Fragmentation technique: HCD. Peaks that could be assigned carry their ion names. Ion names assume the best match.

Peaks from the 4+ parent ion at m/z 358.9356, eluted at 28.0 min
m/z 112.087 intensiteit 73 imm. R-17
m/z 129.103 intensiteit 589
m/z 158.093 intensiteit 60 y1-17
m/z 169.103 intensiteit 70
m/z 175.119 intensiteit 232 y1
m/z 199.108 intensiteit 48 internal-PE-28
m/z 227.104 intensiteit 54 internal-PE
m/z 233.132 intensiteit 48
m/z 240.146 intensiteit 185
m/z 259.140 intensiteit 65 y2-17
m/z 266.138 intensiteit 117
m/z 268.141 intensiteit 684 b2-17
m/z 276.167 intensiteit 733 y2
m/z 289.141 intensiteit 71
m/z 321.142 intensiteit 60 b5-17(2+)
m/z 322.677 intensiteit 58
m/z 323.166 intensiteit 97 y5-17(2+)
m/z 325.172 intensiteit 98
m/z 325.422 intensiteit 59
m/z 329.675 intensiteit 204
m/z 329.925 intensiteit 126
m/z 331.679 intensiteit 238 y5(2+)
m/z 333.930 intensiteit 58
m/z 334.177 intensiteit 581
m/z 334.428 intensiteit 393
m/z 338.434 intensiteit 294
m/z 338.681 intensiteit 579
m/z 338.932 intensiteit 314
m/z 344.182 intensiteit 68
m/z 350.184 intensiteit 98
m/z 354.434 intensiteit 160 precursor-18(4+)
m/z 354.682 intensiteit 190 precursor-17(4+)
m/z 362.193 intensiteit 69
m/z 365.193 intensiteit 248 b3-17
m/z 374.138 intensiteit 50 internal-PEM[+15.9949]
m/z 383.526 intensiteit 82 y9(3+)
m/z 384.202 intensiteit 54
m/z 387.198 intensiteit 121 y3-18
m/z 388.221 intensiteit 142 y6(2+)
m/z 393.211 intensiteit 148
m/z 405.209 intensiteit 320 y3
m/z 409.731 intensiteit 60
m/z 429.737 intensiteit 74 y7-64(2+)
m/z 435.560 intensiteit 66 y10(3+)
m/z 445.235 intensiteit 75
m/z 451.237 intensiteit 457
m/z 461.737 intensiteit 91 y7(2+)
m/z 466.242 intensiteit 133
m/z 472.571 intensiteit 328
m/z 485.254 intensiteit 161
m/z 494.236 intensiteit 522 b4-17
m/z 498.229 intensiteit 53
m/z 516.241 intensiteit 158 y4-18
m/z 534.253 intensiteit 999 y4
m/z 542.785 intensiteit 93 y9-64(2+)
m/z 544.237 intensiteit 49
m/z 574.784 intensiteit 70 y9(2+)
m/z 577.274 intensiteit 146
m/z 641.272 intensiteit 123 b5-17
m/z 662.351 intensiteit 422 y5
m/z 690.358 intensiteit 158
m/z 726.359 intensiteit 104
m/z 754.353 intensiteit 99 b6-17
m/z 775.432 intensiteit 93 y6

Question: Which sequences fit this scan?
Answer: QRPEM[+15.9949]LKEETR
Assignment confidence: 0.99
Competing matches: none

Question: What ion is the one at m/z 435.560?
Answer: m/z 435.560 corresponds to y10(3+), i.e. the last 10 residues (RPEMLKEETR), charge 3+.

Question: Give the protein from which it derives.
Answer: CUE domain-containing protein 2 (CUEDC2, Q9H467), residues 115 to 125.

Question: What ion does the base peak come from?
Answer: mz=534.253; ion=y4; description=the last 4 residues (EETR), charge 1+

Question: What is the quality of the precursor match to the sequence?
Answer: Error in ppm: -0.5 (calculated m/z 358.9358).